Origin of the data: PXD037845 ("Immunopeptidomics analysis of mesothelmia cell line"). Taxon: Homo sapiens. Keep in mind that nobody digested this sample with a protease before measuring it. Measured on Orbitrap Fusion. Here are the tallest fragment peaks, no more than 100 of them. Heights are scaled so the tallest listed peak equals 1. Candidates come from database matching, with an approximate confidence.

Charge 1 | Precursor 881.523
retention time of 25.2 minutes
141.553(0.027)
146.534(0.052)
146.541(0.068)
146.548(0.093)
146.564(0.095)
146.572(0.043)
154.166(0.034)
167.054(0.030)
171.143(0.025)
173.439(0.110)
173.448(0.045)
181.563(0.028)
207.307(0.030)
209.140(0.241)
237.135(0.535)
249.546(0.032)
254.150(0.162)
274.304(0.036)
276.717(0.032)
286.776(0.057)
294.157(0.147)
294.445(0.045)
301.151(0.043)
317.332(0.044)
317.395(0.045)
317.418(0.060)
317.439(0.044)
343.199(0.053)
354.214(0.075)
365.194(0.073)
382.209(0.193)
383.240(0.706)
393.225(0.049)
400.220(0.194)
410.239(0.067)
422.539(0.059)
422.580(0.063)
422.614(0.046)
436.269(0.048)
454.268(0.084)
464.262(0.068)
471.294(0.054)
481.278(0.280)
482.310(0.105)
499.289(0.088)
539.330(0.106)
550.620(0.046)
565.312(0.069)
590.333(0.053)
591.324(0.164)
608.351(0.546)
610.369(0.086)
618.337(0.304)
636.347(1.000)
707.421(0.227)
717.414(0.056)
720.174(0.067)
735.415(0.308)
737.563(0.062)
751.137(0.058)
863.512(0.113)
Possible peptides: {"ATVAGVHVK": "99%"}
Mods: none
Elemental formula: C39H68N12O11
Calculated monoisotopic mass: 880.5131 Da
Intensity explained: 70%
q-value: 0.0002
From protein: Protein PET117 homolog, mitochondrial (PET117, Q6UWS5)
Protein positions: 18-26
Measured neutral mass: 880.516 Da
Peak labels: 383.240 = y3; 482.310 = y4; 539.330 = y5; 610.369 = y6; 343.199 = b4; 400.220 = b5; 499.289 = b6; 636.347 = b7; 735.415 = b8; 382.209 = b5-H2O; 481.278 = b6-H2O; 618.337 = b7-H2O; 471.294 = a6; 608.351 = a7; 707.421 = a8; 863.512 = parent-H2O; 209.140 = int. VH-CO; 237.135 = int. VH; 294.157 = int. GVH; 365.194 = int. AGVH; 393.225 = int. GVHV